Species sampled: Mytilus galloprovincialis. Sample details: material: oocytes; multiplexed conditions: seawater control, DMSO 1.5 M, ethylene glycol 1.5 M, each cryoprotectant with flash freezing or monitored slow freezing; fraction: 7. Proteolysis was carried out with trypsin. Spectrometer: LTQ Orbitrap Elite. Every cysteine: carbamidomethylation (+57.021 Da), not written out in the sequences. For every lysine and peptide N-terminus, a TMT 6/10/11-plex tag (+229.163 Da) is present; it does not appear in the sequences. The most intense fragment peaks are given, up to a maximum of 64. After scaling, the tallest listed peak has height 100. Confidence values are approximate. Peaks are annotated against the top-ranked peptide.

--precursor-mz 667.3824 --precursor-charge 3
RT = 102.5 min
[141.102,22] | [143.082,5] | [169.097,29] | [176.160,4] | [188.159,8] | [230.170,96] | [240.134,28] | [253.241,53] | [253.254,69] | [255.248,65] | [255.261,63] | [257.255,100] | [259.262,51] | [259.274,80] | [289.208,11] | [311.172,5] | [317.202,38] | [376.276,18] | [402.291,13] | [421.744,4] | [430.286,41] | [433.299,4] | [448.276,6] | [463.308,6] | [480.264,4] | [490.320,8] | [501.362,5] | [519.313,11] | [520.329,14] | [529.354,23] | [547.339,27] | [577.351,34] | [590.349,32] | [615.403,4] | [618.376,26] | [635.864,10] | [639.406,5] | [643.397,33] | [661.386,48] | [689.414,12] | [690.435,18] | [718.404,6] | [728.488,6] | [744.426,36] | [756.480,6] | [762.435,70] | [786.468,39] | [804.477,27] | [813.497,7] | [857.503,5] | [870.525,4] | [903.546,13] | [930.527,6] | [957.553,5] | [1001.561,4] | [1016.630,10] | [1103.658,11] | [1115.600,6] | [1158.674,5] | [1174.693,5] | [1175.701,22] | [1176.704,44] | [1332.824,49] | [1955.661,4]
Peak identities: 376.276 [y1] | 433.299 [y2] | 490.320 [y3] | 547.339 [y4] | 618.376 [y5] | 689.414 [y6] | 786.468 [y7] | 857.503 [y8] | 448.276 [b2] | 519.313 [b3] | 590.349 [b4] | 661.386 [b5] | 762.435 [b6] | 930.527 [b8] | 1001.561 [b9] | 744.426 [b6-18] | 240.134 [int(PAA)] | 311.172 [int(PAAA)] | 230.170 [tag ion]
Call: FAAAATPAAAAAPAAGGGK
Confidence: very high
Competing matches: none found
Modified residues: only the fixed ones; Calculated mass: 1999.1257 Da; Error: -0.1 ppm; Intensity explained: 32%; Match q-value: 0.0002; From protein: 60S acidic ribosomal protein P0 (p0, B6ZCB2); Residues the ladder does not order: F1-A2, P7-A8